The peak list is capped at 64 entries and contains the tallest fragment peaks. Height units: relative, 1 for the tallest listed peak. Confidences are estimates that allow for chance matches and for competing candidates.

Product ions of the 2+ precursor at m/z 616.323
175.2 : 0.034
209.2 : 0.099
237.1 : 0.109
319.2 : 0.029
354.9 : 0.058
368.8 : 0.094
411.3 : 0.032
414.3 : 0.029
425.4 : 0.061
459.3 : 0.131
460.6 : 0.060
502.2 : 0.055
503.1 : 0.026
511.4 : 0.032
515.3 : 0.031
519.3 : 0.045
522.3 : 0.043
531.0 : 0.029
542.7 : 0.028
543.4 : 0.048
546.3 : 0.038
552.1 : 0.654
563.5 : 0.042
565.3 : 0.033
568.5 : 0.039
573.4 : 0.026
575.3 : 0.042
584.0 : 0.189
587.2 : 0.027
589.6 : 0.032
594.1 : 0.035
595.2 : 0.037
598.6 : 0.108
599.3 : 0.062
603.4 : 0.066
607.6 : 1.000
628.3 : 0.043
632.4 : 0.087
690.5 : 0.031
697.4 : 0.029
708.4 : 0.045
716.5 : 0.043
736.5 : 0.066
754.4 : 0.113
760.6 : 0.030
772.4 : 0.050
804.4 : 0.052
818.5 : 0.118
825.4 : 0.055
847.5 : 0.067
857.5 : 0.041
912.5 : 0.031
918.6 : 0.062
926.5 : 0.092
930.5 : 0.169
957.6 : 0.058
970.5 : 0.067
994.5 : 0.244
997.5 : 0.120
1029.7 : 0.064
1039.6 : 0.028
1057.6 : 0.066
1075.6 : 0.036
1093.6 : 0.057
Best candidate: EQRGELSGLSR
How sure: 98%
Mods: none
Formula: C49H86N18O19
Calculated mass: 1230.6317 Da
Share of listed intensity explained: 42%
Order taken from the database: Q2-R3, G4-E5, S7-G8
Peak identities:
607.6 → prec-H2O++
552.1 → y10++
818.5 → y8
632.4 → y6
970.5 → b9
1057.6 → b10
957.6 → y9-NH3
502.2 → y5-NH3
772.4 → a7
519.3 → y5
857.5 → b8
175.2 → y1
1039.6 → b10-H2O

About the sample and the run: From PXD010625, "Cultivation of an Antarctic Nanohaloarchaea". Cell pellet bead-beaten in RIPA buffer; proteins separated on 3-8% Tris-acetate gel, silver-stained, sliced by size range, reduced, alkylated, trypsin-digested in gel; nanoLC-MS/MS on Orbitrap Fusion Lumos. Conditions of this sample: run type: fraction series; organism: Candidatus Nanohaloarchaeum antarcticus with Halorubrum lacusprofundi (enrichment co-culture); material: cells (whole cell protein extract); extract: SDS-PAGE gel slice, in-gel trypsin digest; fraction: gel slice 95-175 kDa. Digest: trypsin. Spectra from Orbitrap Fusion Lumos. MS2 resolution: low (0.5 m/z tolerance).